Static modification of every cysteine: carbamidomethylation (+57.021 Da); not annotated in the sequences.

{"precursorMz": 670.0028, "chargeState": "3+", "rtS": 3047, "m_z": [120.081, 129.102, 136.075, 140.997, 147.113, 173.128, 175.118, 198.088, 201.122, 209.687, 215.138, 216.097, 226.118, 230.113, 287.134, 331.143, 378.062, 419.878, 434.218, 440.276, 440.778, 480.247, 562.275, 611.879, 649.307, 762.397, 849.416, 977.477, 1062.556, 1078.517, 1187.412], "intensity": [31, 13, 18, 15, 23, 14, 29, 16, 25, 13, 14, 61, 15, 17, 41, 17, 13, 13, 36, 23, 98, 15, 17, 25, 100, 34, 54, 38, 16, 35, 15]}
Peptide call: SQAMQLGTLTQSLSQMQR, high
Mods: none
Molecular formula: C81H142N26O29S2
Calculated monoisotopic mass: 2006.9877 Da
Error: -0.6 ppm
Explained intensity: 62%
Backbone bonds with an ion: 10 of 17
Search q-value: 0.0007
Protein's organism: Caenorhabditis elegans
Interpreted peaks: 649.307: y5 | 216.097: b2 | 849.416: y7 | 287.134: b3 | 977.477: y8 | 434.218: y3 | 1078.517: y9 | 762.397: y6 | 175.118: y1 | 201.122: int(SL) | 331.143: int(QAM) | 562.275: y4 | 230.113: int(TQ) | 198.088: b2-H2O | 173.128: int(SL-CO) | 215.138: int(TL)

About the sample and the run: The sample was sourced from Caenorhabditis elegans. Conditions of this sample: material: embryos; treatment: heat stress (26 °C); extract: GFP-Trap immunoprecipitation. Digestion: trypsin. Spectra were recorded on Orbitrap Exploris 480 using HCD fragmentation.